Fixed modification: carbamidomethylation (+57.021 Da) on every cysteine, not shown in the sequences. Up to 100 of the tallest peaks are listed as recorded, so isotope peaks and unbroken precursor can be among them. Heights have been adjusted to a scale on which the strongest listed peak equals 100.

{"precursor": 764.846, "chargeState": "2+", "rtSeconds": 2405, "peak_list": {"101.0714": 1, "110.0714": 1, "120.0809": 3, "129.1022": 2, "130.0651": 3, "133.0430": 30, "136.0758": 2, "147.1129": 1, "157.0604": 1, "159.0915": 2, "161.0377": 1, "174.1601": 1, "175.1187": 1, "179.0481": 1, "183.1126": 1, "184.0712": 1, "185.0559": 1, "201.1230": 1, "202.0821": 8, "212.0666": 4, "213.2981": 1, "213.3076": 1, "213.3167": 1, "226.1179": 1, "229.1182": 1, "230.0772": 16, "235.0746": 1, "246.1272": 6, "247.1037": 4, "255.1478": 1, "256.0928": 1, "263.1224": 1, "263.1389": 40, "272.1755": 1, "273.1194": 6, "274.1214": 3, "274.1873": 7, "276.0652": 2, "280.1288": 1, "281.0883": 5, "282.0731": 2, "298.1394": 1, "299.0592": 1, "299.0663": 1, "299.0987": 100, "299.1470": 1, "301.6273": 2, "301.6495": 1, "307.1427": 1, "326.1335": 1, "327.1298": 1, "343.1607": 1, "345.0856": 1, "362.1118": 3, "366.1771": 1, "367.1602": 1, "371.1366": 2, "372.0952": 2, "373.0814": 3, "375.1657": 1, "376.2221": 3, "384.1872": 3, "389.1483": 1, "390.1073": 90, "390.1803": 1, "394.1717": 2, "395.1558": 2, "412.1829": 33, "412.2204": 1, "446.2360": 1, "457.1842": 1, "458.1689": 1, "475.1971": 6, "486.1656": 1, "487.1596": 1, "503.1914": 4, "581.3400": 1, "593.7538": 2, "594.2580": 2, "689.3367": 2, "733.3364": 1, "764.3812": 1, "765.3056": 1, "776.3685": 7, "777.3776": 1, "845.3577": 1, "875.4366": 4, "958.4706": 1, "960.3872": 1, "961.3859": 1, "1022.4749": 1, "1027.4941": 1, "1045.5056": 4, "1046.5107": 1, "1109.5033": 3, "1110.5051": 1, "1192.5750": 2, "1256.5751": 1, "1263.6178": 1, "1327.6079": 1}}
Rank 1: SNAFSM[Oxidation]VSGWGDVR, 90%
Modifications: oxidation on M6; Elemental formula: C65H97N19O22S; Intensity explained: 13%; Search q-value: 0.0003; Residues the ladder does not order: S1-N2, G9-W10, G11-D12
Fragment annotation: 120.0809 -> imm F; 159.0915 -> imm W; 175.1187 -> y1; 184.0712 -> b2-H2O; 185.0559 -> b2-NH3; 202.0821 -> b2; 256.0928 -> b3-NH3; 273.1194 -> b3; 274.1214 -> b3 13C; 274.1873 -> y2; 446.2360 -> y4; 689.3367 -> y6; 776.3685 -> y7; 777.3776 -> y7 13C; 875.4366 -> y8; 958.4706 -> y9-CH4SO; 1022.4749 -> y9; 1045.5056 -> y10-CH4SO; 1046.5107 -> y10-CH4SO 13C; 1109.5033 -> y10; 1110.5051 -> y10 13C; 1192.5750 -> y11-CH4SO; 1256.5751 -> y11; 1263.6178 -> y12-CH4SO; 1327.6079 -> y12

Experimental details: The sample was prepared from Xenopus laevis. The sample: material: calvaria bone (frontoparietal); time: stage NF60 (metamorphic tadpole). Peptides were generated by digestion with trypsin. Setup: Q Exactive HF-X, HCD.